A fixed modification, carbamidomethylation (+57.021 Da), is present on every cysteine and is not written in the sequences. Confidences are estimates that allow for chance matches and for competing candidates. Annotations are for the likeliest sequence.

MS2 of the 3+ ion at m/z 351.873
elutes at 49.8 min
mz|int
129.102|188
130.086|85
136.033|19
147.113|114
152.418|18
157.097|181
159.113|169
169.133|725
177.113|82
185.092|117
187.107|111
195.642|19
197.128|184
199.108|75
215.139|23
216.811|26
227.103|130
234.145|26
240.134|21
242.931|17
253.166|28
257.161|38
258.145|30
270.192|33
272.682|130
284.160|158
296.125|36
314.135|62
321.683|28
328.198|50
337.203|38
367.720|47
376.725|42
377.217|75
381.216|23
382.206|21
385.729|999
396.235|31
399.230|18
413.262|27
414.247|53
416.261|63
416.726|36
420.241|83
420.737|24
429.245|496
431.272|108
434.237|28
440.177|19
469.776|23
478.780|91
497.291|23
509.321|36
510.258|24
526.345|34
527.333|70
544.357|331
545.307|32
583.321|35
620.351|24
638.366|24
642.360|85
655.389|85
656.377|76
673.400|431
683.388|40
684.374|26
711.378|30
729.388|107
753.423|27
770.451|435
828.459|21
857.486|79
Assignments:
ion	m/z
y6^2	385.73
a2	169.13
y7^2	429.25
y6	770.45
y5	673.40
y4	544.36
y1-H2O	129.10
b2	197.13
internal SP-CO	157.10
internal VS-CO	159.11
b3	284.16
internal PE	227.10
y4^2	272.68
internal SP	185.09
y1	147.11
internal VS	187.11
y3	431.27
y8^2	478.78
y1-NH3	130.09
y5-H2O	655.39
y7-H2O^2	420.24
y7	857.49
y5-NH3	656.38
internal PE-CO	199.11
y6-NH3^2	377.22
y4-NH3	527.33
internal SPE	314.14
y3-NH3	414.25
y5-H2O^2	328.20
y6-H2O^2	376.73
y5^2	337.20
y2-H2O	257.16
internal SPE-H2O	296.13
y4-H2O	526.35
internal LR	270.19
y2-NH3	258.15
y3-H2O	413.26
y6-NH3	753.42
b5	510.26
y7-NH3^2	420.74
y8-H2O^2	469.78
b4	381.22
ID: PVSPELRQK
Confidence: 0.99
Modifications: none | Monoisotopic mass: 1052.5978 Da | Explained intensity: 86% | Backbone bonds with an ion: 7 of 8

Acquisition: Cleaved with trypsin. The instrument in this experiment was Orbitrap Exploris 480; ions were fragmented by HCD.